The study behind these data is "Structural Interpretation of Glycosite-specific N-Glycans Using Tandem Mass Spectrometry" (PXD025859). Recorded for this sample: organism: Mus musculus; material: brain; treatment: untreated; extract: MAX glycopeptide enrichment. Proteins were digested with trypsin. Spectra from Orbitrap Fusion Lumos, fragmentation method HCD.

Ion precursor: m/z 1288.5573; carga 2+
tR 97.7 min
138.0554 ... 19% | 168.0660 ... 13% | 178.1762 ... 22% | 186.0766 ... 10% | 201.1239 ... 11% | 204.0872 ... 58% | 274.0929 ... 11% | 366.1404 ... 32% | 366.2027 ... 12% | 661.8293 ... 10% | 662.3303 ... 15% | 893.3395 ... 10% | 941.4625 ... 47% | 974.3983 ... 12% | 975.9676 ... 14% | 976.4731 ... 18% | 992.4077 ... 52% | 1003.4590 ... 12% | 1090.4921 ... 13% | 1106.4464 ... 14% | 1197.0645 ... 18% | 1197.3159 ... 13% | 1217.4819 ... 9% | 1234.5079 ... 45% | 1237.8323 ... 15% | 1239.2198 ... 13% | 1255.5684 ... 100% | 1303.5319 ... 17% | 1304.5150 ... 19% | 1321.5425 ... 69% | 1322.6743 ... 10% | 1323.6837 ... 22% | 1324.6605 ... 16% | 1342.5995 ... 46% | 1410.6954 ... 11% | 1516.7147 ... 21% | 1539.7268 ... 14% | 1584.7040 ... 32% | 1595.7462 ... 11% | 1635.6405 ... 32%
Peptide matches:
- EELETC(cam)MVNQSPGC(cam)PDYSILSF (0.90)
PTMs: carbamidomethylation on C6 and carbamidomethylation on C14
Theoretical neutral mass: 2575.0917 Da
Share of listed intensity explained: 56%
Bond coverage: 7 of 21
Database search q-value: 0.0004
Protein: 4-aminobutyrate aminotransferase, mitochondrial (Abat, P61922)
Organism: Mus musculus
Residues whose order the peaks leave open: E1-M7, P12-C14, P15-I19, L20-F22
Peaks accounted for: internal-SI 201.1239; y3 366.2027; b7 893.3395; y8 941.4625; b8-H2O 974.3983; b8 992.4077; b9 1106.4464; b10-NH3 1217.4819; b10 1234.5079; y11 1255.5684; b11-H2O 1303.5319; b11-NH3 1304.5150; b11 1321.5425; y12 1342.5995; y14 1584.7040; b14 1635.6405